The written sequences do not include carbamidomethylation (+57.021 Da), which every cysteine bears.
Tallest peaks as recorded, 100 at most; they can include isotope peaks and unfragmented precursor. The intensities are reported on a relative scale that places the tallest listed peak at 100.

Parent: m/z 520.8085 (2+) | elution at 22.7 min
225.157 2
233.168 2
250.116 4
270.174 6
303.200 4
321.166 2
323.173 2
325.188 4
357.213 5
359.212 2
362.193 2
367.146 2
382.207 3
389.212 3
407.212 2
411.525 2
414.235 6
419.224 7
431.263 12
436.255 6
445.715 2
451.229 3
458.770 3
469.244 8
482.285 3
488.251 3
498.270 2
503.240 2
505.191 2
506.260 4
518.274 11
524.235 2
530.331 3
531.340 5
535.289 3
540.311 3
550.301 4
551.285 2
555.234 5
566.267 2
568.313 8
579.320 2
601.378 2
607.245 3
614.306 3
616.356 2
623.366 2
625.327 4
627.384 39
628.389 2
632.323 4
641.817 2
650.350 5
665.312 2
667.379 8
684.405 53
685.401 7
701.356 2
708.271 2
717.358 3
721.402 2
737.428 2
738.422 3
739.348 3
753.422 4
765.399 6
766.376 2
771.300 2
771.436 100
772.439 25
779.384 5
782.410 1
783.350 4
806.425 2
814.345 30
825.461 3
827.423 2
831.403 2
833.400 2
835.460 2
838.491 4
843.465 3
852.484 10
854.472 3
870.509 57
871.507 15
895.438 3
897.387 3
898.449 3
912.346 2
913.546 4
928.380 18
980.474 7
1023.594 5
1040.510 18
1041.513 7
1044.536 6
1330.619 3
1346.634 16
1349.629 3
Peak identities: 303.200 -> y_3 +VGK, 431.263 -> y_4 +Q, 530.331 -> y_5 +V, 627.384 -> y_6 +P, 684.405 -> y_7 +G, 771.436 -> y_8 +S, 870.509 -> y_9 +V, 357.213 -> b_4, 414.235 -> b_5 +G, 738.422 -> b_8 +PVQ, 667.379 -> y_7-NH3, 753.422 -> y_8-H2O, 852.484 -> y_9-H2O, 325.188 -> int PVQ, 382.207 -> int GPVQ, 628.389 -> y_6 iso1, 772.439 -> y_8 iso1, 871.507 -> y_9 iso1
Candidates, best first:
- AVVSGPVQVGK: 99%
PTMs: none | Mass error: -0.1 ppm | Intensity explained: 51% | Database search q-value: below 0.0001 | Protein match: Translation initiation factor IF-2 (infB, A5FJF9) | Residues: 107-117

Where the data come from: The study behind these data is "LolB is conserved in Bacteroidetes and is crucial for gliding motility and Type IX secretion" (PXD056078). Biological source: Flavobacterium johnsoniae. Outer membrane fractions of Flavobacterium johnsoniae wild type and lolA1 or lolB1 deletion strains grown in rich CYE medium were compared by label-free proteomics. The aim was to see which outer membrane proteins and lipoproteins, especially gliding and Type IX secretion components, depend on LolA1 and LolB1. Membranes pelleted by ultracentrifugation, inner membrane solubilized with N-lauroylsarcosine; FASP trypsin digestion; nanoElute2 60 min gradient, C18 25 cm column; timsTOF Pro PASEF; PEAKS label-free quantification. The peptides come from proteins digested with trypsin. Instrument | timsTOF Pro.